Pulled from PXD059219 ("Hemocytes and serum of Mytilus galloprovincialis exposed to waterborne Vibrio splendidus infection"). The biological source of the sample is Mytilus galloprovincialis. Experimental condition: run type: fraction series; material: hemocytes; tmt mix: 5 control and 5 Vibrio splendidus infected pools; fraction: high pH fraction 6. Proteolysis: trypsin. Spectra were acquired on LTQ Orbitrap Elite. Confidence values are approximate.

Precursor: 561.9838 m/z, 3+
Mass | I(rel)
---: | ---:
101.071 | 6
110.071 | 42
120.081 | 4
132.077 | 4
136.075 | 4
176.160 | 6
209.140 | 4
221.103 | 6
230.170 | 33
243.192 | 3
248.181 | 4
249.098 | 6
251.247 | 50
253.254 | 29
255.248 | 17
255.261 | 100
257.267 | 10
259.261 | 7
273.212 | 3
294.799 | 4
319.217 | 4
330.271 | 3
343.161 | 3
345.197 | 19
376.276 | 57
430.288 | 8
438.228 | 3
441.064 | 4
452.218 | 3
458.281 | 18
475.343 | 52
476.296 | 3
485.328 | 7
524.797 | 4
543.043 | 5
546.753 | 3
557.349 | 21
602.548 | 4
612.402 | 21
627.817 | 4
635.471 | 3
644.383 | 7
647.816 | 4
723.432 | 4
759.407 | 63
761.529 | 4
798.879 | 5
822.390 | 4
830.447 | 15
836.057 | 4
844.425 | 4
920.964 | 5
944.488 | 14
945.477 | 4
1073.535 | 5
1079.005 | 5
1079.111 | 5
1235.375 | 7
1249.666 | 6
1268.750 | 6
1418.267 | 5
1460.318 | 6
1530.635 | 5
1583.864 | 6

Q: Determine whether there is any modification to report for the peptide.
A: Yes, modified as follows: a TMT 6/10/11-plex tag on the N-terminus and a TMT 6/10/11-plex tag on K11.

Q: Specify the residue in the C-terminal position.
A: Residue: lysine (K).

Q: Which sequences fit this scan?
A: [+229.1629]-DLVSDANQHVK[+229.1629]
Estimated confidence: 0.90
Not ruled out: none

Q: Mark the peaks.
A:
  376.276 y1
  475.343 y2
  612.402 y3
  345.197 b1
  458.281 b2
  557.349 b3
  644.383 b4
  759.407 b5
  830.447 b6
  944.488 b7
  723.432 y4-NH3
  430.288 a2
  101.071 Imm-Q
  110.071 Imm-H
  230.170 cleaved tag

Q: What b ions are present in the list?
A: b1, b2, b3, b4, b5, b6 and b7.

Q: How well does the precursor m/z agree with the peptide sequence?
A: -3.7 ppm, based on a calculated m/z of 561.9859.

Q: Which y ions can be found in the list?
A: y1, y2 and y3.